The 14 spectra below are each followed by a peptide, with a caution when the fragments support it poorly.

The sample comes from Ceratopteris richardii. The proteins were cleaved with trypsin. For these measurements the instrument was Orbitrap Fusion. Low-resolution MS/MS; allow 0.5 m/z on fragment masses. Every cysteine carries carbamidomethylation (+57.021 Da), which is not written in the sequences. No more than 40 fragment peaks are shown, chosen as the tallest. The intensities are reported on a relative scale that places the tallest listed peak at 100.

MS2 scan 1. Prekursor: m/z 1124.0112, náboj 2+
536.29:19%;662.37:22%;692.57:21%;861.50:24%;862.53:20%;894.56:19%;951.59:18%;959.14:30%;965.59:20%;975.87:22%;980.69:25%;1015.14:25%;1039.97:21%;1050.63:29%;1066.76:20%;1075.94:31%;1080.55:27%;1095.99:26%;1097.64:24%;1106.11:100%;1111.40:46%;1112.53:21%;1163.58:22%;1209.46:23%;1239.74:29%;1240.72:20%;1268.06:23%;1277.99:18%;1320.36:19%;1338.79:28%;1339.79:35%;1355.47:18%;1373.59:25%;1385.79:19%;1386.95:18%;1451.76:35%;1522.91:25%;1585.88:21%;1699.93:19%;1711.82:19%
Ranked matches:
1. SLSELEMFTEEGSDGVYTPR, probability 90%
Mods: none; Theoretical neutral mass: 2246.0049 Da; Explained intensity: 19%; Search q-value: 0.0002
Peaks accounted for:
536.29:19% "y4";662.37:22% "?";692.57:21% "y6";861.50:24% "?";862.53:20% "?";894.56:19% "y8";951.59:18% "y9";959.14:30% "?";965.59:20% "?";975.87:22% "?";980.69:25% "y17++";1015.14:25% "y18-H2O++";1039.97:21% "?";1050.63:29% "?";1066.76:20% "?";1075.94:31% "?";1080.55:27% "y10";1095.99:26% "?";1097.64:24% "?";1106.11:100% "?";1111.40:46% "?";1112.53:21% "?";1163.58:22% "?";1209.46:23% "y11";1239.74:29% "?";1240.72:20% "?";1268.06:23% "?";1277.99:18% "?";1320.36:19% "?";1338.79:28% "?";1339.79:35% "?";1355.47:18% "?";1373.59:25% "?";1385.79:19% "?";1386.95:18% "?";1451.76:35% "?";1522.91:25% "?";1585.88:21% "?";1699.93:19% "?";1711.82:19% "b16"

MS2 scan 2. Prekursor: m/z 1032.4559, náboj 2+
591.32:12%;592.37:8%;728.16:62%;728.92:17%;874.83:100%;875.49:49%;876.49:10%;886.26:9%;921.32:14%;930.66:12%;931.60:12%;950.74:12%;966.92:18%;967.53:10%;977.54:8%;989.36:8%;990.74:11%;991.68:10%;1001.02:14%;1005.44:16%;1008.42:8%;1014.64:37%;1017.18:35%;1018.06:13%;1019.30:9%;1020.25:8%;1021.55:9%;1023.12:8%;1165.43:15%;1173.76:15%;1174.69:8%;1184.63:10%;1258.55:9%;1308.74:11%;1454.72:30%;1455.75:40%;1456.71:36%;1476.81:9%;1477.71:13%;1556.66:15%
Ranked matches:
1. GFGFVTM(ox)SSEAEVNEAMNK, probability 80%
2. GFGFVTMSSEAEVNEAM(ox)NK, probability 10%
Peaks accounted for for the leading candidate:
591.32:12% "b6-H2O";592.37:8% "?";728.16:62% "?";728.92:17% "?";874.83:100% "?";875.49:49% "?";876.49:10% "?";886.26:9% "?";921.32:14% "?";930.66:12% "b9 or y17++";931.60:12% "?";950.74:12% "?";966.92:18% "?";967.53:10% "?";977.54:8% "?";989.36:8% "?";990.74:11% "?";991.68:10% "?";1001.02:14% "?";1005.44:16% "y9";1008.42:8% "?";1014.64:37% "?";1017.18:35% "?";1018.06:13% "?";1019.30:9% "?";1020.25:8% "?";1021.55:9% "?";1023.12:8% "?";1165.43:15% "?";1173.76:15% "?";1174.69:8% "?";1184.63:10% "?";1258.55:9% "?";1308.74:11% "y12";1454.72:30% "b14-H2O";1455.75:40% "y13";1456.71:36% "y13 13C";1476.81:9% "?";1477.71:13% "?";1556.66:15% "y14"

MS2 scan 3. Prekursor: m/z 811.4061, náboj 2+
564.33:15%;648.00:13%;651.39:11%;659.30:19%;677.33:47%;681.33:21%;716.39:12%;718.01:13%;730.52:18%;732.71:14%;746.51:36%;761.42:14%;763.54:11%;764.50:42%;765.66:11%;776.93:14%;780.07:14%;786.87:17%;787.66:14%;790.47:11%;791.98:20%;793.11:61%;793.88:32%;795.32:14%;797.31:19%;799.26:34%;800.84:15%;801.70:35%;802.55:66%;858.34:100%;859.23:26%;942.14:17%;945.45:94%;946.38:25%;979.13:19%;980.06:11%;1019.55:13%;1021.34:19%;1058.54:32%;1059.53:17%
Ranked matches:
1. GTYEILSPDDVGLSR, probability 90%
Mods: none; Theoretical neutral mass: 1620.7995 Da; Explained intensity: 49%; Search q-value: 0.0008
Peaks accounted for:
564.33:15% "b5";648.00:13% "?";651.39:11% "?";659.30:19% "b6-H2O";677.33:47% "b6";681.33:21% "?";716.39:12% "?";718.01:13% "?";730.52:18% "?";732.71:14% "?";746.51:36% "?";761.42:14% "y7";763.54:11% "?";764.50:42% "b7";765.66:11% "b7 13C";776.93:14% "?";780.07:14% "?";786.87:17% "?";787.66:14% "?";790.47:11% "?";791.98:20% "?";793.11:61% "?";793.88:32% "?";795.32:14% "?";797.31:19% "?";799.26:34% "?";800.84:15% "?";801.70:35% "?";802.55:66% "precursor-H2O++";858.34:100% "y8";859.23:26% "y8 13C";942.14:17% "?";945.45:94% "y9";946.38:25% "y9 13C";979.13:19% "?";980.06:11% "?";1019.55:13% "?";1021.34:19% "?";1058.54:32% "y10";1059.53:17% "y10 13C"

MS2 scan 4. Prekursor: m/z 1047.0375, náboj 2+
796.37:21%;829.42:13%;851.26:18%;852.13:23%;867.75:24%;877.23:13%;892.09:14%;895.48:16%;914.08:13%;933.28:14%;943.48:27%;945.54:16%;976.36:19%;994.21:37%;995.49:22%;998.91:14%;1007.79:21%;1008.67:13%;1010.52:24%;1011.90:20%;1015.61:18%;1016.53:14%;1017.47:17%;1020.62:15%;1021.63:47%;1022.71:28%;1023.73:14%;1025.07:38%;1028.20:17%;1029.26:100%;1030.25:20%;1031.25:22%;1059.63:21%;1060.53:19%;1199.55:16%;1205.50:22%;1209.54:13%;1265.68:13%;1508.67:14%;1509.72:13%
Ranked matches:
1. FGPLAVDQGTIVVDNSSAFR, probability 90%
Mods: none; Theoretical neutral mass: 2092.0589 Da; Explained intensity: 12%; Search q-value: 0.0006
Peaks accounted for:
796.37:21% "y7";829.42:13% "?";851.26:18% "?";852.13:23% "?";867.75:24% "?";877.23:13% "?";892.09:14% "?";895.48:16% "y8";914.08:13% "?";933.28:14% "?";943.48:27% "?";945.54:16% "?";976.36:19% "?";994.21:37% "y9";995.49:22% "?";998.91:14% "?";1007.79:21% "?";1008.67:13% "?";1010.52:24% "?";1011.90:20% "?";1015.61:18% "?";1016.53:14% "?";1017.47:17% "?";1020.62:15% "?";1021.63:47% "?";1022.71:28% "?";1023.73:14% "?";1025.07:38% "?";1028.20:17% "?";1029.26:100% "?";1030.25:20% "?";1031.25:22% "?";1059.63:21% "?";1060.53:19% "?";1199.55:16% "?";1205.50:22% "?";1209.54:13% "?";1265.68:13% "y12";1508.67:14% "y14";1509.72:13% "?"

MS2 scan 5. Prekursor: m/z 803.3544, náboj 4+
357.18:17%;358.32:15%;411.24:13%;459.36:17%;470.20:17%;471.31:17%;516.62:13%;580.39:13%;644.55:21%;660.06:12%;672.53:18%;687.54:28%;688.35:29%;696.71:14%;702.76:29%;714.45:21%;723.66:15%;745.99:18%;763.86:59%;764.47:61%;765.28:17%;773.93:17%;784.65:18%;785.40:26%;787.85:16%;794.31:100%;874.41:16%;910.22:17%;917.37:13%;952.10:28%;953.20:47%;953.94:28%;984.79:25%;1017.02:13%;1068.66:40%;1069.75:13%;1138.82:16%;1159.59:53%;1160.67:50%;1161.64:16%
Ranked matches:
1. EEVGHLGHSETESAEQSEIEDGSSHSDLSK, probability 90%
Mods: none; Theoretical neutral mass: 3209.3869 Da; Explained intensity: 24%; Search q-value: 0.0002
Peaks accounted for:
357.18:17% "?";358.32:15% "?";411.24:13% "?";459.36:17% "y9++";470.20:17% "?";471.31:17% "?";516.62:13% "?";580.39:13% "?";644.55:21% "?";660.06:12% "?";672.53:18% "?";687.54:28% "?";688.35:29% "?";696.71:14% "b13++";702.76:29% "?";714.45:21% "?";723.66:15% "?";745.99:18% "y14++";763.86:59% "?";764.47:61% "?";765.28:17% "?";773.93:17% "?";784.65:18% "b22+++ or y22+++";785.40:26% "?";787.85:16% "b15-H2O++";794.31:100% "?";874.41:16% "y16++";910.22:17% "y17++";917.37:13% "y9";952.10:28% "y27+++";953.20:47% "y18++";953.94:28% "?";984.79:25% "?";1017.02:13% "?";1068.66:40% "y20++";1069.75:13% "?";1138.82:16% "?";1159.59:53% "?";1160.67:50% "?";1161.64:16% "?"

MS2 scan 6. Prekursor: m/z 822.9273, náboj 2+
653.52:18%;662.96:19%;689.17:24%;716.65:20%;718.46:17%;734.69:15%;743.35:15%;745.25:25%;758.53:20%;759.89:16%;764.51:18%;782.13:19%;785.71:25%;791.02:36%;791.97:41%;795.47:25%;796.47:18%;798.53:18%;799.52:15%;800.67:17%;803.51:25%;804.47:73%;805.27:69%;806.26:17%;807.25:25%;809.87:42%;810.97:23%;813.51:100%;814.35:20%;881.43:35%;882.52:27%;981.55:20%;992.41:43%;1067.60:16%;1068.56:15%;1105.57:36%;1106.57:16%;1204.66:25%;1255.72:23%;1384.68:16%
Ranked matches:
1. NVQVVLSEDTGIENK, probability 90%
Mods: none; Theoretical neutral mass: 1643.8366 Da; Explained intensity: 29%; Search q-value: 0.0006
Peaks accounted for:
653.52:18% "b6";662.96:19% "?";689.17:24% "?";716.65:20% "y13++";718.46:17% "?";734.69:15% "?";743.35:15% "?";745.25:25% "?";758.53:20% "?";759.89:16% "?";764.51:18% "?";782.13:19% "?";785.71:25% "?";791.02:36% "?";791.97:41% "?";795.47:25% "?";796.47:18% "?";798.53:18% "?";799.52:15% "?";800.67:17% "?";803.51:25% "?";804.47:73% "?";805.27:69% "?";806.26:17% "?";807.25:25% "?";809.87:42% "?";810.97:23% "?";813.51:100% "precursor-H2O++";814.35:20% "?";881.43:35% "?";882.52:27% "?";981.55:20% "?";992.41:43% "y9";1067.60:16% "b10-H2O";1068.56:15% "?";1105.57:36% "y10";1106.57:16% "y10 13C";1204.66:25% "y11";1255.72:23% "b12";1384.68:16% "b13"

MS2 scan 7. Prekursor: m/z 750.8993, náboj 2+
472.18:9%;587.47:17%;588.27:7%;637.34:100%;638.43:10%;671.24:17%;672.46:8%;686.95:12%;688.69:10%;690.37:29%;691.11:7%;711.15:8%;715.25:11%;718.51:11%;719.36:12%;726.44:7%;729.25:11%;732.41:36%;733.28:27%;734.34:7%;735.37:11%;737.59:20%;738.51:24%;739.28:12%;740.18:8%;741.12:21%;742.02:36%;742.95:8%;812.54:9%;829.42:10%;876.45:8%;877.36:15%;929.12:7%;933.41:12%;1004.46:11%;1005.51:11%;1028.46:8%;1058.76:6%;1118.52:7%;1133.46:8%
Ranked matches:
1. AVVLLGAGETEEANK, probability 90%
Mods: none; Theoretical neutral mass: 1499.7831 Da; Explained intensity: 12%; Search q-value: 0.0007
Peaks accounted for:
472.18:9% "?";587.47:17% "?";588.27:7% "?";637.34:100% "?";638.43:10% "?";671.24:17% "?";672.46:8% "?";686.95:12% "?";688.69:10% "?";690.37:29% "?";691.11:7% "y6";711.15:8% "?";715.25:11% "?";718.51:11% "?";719.36:12% "?";726.44:7% "?";729.25:11% "?";732.41:36% "?";733.28:27% "?";734.34:7% "?";735.37:11% "?";737.59:20% "?";738.51:24% "?";739.28:12% "?";740.18:8% "?";741.12:21% "?";742.02:36% "precursor-H2O++";742.95:8% "?";812.54:9% "?";829.42:10% "?";876.45:8% "?";877.36:15% "y8";929.12:7% "?";933.41:12% "?";1004.46:11% "?";1005.51:11% "y10";1028.46:8% "?";1058.76:6% "?";1118.52:7% "y11";1133.46:8% "?"

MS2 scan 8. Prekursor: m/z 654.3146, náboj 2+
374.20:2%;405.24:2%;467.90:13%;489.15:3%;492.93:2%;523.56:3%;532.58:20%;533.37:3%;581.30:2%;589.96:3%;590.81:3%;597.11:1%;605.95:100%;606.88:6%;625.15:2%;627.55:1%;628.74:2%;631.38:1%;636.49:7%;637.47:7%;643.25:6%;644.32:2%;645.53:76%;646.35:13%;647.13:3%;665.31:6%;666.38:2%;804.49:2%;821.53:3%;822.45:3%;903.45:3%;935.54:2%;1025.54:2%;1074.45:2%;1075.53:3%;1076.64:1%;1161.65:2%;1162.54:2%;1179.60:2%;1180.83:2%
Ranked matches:
1. EDEIRPYGNSK, probability 99%
Mods: none; Theoretical neutral mass: 1306.6153 Da; Explained intensity: 44%; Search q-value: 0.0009
Peaks accounted for:
374.20:2% "b3";405.24:2% "y4";467.90:13% "y8++";489.15:3% "?";492.93:2% "?";523.56:3% "?";532.58:20% "y9++";533.37:3% "?";581.30:2% "?";589.96:3% "y10++";590.81:3% "?";597.11:1% "?";605.95:100% "?";606.88:6% "?";625.15:2% "?";627.55:1% "?";628.74:2% "?";631.38:1% "?";636.49:7% "?";637.47:7% "?";643.25:6% "b5";644.32:2% "b5 13C";645.53:76% "precursor-H2O++";646.35:13% "?";647.13:3% "?";665.31:6% "y6";666.38:2% "y6 13C";804.49:2% "y7-NH3";821.53:3% "y7";822.45:3% "?";903.45:3% "b7";935.54:2% "?";1025.54:2% "?";1074.45:2% "b9";1075.53:3% "?";1076.64:1% "?";1161.65:2% "?";1162.54:2% "?";1179.60:2% "?";1180.83:2% "?"

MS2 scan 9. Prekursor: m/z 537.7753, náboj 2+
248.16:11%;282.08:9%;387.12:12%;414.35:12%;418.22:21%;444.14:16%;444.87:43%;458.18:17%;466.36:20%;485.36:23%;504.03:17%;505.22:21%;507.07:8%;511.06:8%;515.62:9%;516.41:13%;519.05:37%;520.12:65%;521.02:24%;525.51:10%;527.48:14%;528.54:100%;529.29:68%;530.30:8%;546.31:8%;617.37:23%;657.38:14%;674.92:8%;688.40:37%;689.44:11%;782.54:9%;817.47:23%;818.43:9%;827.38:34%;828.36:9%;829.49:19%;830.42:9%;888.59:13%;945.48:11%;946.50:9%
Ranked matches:
1. DAAEAAQGLTK, probability 99%
Mods: none; Theoretical neutral mass: 1073.5353 Da; Explained intensity: 47%; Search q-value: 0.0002
Peaks accounted for:
248.16:11% "y2";282.08:9% "?";387.12:12% "b4";414.35:12% "?";418.22:21% "y4";444.14:16% "?";444.87:43% "y9++";458.18:17% "b5";466.36:20% "?";485.36:23% "?";504.03:17% "?";505.22:21% "?";507.07:8% "?";511.06:8% "?";515.62:9% "?";516.41:13% "?";519.05:37% "?";520.12:65% "?";521.02:24% "?";525.51:10% "?";527.48:14% "?";528.54:100% "precursor-H2O++";529.29:68% "?";530.30:8% "?";546.31:8% "y5";617.37:23% "y6";657.38:14% "b7";674.92:8% "?";688.40:37% "y7";689.44:11% "y7 13C";782.54:9% "?";817.47:23% "y8";818.43:9% "y8 13C";827.38:34% "b9";828.36:9% "b9 13C";829.49:19% "?";830.42:9% "?";888.59:13% "y9";945.48:11% "?";946.50:9% "?"

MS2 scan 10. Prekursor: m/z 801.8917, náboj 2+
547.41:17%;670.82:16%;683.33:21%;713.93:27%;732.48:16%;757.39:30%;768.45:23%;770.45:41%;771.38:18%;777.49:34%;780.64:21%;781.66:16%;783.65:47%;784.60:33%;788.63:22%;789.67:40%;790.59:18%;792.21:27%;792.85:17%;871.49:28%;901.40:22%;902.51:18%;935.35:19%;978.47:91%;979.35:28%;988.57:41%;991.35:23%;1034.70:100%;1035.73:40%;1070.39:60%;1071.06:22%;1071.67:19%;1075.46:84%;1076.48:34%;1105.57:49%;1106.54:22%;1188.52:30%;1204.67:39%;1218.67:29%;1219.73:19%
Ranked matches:
1. VDSLLSSMSYEIMK, probability 90%
Mods: none; Theoretical neutral mass: 1601.7681 Da; Explained intensity: 24%; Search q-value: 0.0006
Peaks accounted for:
547.41:17% "?";670.82:16% "?";683.33:21% "y5";713.93:27% "?";732.48:16% "?";757.39:30% "?";768.45:23% "?";770.45:41% "y6";771.38:18% "y6 13C";777.49:34% "?";780.64:21% "?";781.66:16% "?";783.65:47% "?";784.60:33% "?";788.63:22% "?";789.67:40% "?";790.59:18% "?";792.21:27% "?";792.85:17% "precursor-H2O++";871.49:28% "?";901.40:22% "y7";902.51:18% "?";935.35:19% "?";978.47:91% "?";979.35:28% "?";988.57:41% "y8";991.35:23% "?";1034.70:100% "?";1035.73:40% "?";1070.39:60% "?";1071.06:22% "?";1071.67:19% "?";1075.46:84% "y9";1076.48:34% "y9 13C";1105.57:49% "?";1106.54:22% "?";1188.52:30% "y10";1204.67:39% "?";1218.67:29% "?";1219.73:19% "?"

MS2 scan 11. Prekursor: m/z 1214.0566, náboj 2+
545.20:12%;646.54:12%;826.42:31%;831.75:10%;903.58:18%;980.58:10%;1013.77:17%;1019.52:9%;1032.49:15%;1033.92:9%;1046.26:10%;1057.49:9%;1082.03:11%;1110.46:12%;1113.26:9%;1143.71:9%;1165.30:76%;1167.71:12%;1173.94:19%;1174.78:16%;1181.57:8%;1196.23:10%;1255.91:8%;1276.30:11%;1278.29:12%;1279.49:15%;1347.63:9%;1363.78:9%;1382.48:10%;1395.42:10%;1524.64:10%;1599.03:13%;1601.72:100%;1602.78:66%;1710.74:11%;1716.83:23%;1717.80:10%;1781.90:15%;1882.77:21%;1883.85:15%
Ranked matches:
1. WVDYFDPGTQSVEWATPWSR, probability 90%
Mods: none; Theoretical neutral mass: 2426.0968 Da; Explained intensity: 56%; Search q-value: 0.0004
Peaks accounted for:
545.20:12% "y4";646.54:12% "y5";826.42:31% "b6";831.75:10% "?";903.58:18% "y7";980.58:10% "b8";1013.77:17% "?";1019.52:9% "?";1032.49:15% "y8";1033.92:9% "?";1046.26:10% "?";1057.49:9% "?";1082.03:11% "?";1110.46:12% "?";1113.26:9% "?";1143.71:9% "?";1165.30:76% "?";1167.71:12% "?";1173.94:19% "?";1174.78:16% "?";1181.57:8% "a10";1196.23:10% "?";1255.91:8% "?";1276.30:11% "?";1278.29:12% "?";1279.49:15% "b11-NH3";1347.63:9% "?";1363.78:9% "?";1382.48:10% "?";1395.42:10% "b12";1524.64:10% "b13";1599.03:13% "?";1601.72:100% "y14";1602.78:66% "y14 13C";1710.74:11% "b14";1716.83:23% "y15";1717.80:10% "y15 13C";1781.90:15% "b15";1882.77:21% "b16";1883.85:15% "b16 13C"

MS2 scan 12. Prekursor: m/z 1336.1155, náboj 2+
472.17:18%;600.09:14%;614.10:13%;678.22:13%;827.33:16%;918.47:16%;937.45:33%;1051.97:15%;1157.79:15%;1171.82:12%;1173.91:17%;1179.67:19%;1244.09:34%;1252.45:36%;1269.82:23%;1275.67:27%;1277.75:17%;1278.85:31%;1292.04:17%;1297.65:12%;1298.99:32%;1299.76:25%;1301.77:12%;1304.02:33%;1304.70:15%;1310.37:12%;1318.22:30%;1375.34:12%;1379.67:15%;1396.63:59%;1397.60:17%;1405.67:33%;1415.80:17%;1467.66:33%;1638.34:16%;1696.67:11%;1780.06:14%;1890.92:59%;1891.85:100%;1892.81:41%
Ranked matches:
1. STDTTAELQEQAPENEPITEDPQK, probability 60%
Peaks accounted for:
472.17:18% "?";600.09:14% "?";614.10:13% "?";678.22:13% "a7";827.33:16% "?";918.47:16% "?";937.45:33% "?";1051.97:15% "?";1157.79:15% "?";1171.82:12% "?";1173.91:17% "?";1179.67:19% "?";1244.09:34% "?";1252.45:36% "?";1269.82:23% "?";1275.67:27% "b12";1277.75:17% "?";1278.85:31% "?";1292.04:17% "?";1297.65:12% "?";1298.99:32% "?";1299.76:25% "?";1301.77:12% "?";1304.02:33% "?";1304.70:15% "?";1310.37:12% "?";1318.22:30% "?";1375.34:12% "?";1379.67:15% "y12-NH3";1396.63:59% "y12";1397.60:17% "y12 13C";1405.67:33% "?";1415.80:17% "?";1467.66:33% "y13";1638.34:16% "?";1696.67:11% "?";1780.06:14% "?";1890.92:59% "?";1891.85:100% "?";1892.81:41% "?"

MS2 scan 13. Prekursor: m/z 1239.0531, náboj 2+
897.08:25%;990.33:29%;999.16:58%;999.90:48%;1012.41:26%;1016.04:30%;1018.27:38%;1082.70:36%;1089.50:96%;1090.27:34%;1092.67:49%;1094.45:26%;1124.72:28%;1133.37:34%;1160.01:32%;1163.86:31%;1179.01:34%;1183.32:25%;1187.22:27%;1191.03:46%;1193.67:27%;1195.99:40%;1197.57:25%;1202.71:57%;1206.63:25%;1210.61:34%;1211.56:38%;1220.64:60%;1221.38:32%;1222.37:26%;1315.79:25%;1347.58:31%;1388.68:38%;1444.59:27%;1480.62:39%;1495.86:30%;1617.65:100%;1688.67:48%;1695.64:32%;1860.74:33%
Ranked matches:
1. IWFGIATAHDFESHDDTTEER, probability 90%
Mods: none; Theoretical neutral mass: 2476.0931 Da; Explained intensity: 27%; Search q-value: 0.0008
Peaks accounted for:
897.08:25% "?";990.33:29% "?";999.16:58% "?";999.90:48% "?";1012.41:26% "?";1016.04:30% "y18++";1018.27:38% "?";1082.70:36% "?";1089.50:96% "y9";1090.27:34% "?";1092.67:49% "?";1094.45:26% "b10-H2O";1124.72:28% "?";1133.37:34% "?";1160.01:32% "?";1163.86:31% "?";1179.01:34% "?";1183.32:25% "?";1187.22:27% "?";1191.03:46% "?";1193.67:27% "?";1195.99:40% "?";1197.57:25% "?";1202.71:57% "?";1206.63:25% "?";1210.61:34% "?";1211.56:38% "?";1220.64:60% "?";1221.38:32% "?";1222.37:26% "?";1315.79:25% "?";1347.58:31% "?";1388.68:38% "b12";1444.59:27% "?";1480.62:39% "y12";1495.86:30% "?";1617.65:100% "y13";1688.67:48% "y14";1695.64:32% "?";1860.74:33% "y16"

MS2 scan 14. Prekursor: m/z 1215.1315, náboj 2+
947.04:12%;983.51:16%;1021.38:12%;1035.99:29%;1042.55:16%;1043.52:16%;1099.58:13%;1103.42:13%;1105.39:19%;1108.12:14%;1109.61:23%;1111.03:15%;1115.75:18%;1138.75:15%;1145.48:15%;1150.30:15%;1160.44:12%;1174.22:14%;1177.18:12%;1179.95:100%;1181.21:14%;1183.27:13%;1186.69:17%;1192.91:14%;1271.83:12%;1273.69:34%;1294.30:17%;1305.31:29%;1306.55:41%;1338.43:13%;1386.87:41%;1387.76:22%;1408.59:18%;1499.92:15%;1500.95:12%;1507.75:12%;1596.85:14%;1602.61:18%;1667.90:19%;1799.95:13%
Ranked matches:
1. VTSLNDAQTILSSGSTVAVAYFGK, probability 90%
Mods: none; Theoretical neutral mass: 2428.2486 Da; Explained intensity: 22%; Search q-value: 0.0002
Peaks accounted for:
947.04:12% "?";983.51:16% "?";1021.38:12% "?";1035.99:29% "?";1042.55:16% "y10";1043.52:16% "?";1099.58:13% "y11";1103.42:13% "?";1105.39:19% "?";1108.12:14% "?";1109.61:23% "?";1111.03:15% "?";1115.75:18% "?";1138.75:15% "b11-H2O";1145.48:15% "?";1150.30:15% "?";1160.44:12% "?";1174.22:14% "?";1177.18:12% "?";1179.95:100% "?";1181.21:14% "?";1183.27:13% "?";1186.69:17% "y12";1192.91:14% "?";1271.83:12% "?";1273.69:34% "y13";1294.30:17% "?";1305.31:29% "?";1306.55:41% "?";1338.43:13% "?";1386.87:41% "y14";1387.76:22% "?";1408.59:18% "?";1499.92:15% "y15";1500.95:12% "y15 13C";1507.75:12% "?";1596.85:14% "?";1602.61:18% "?";1667.90:19% "?";1799.95:13% "y18"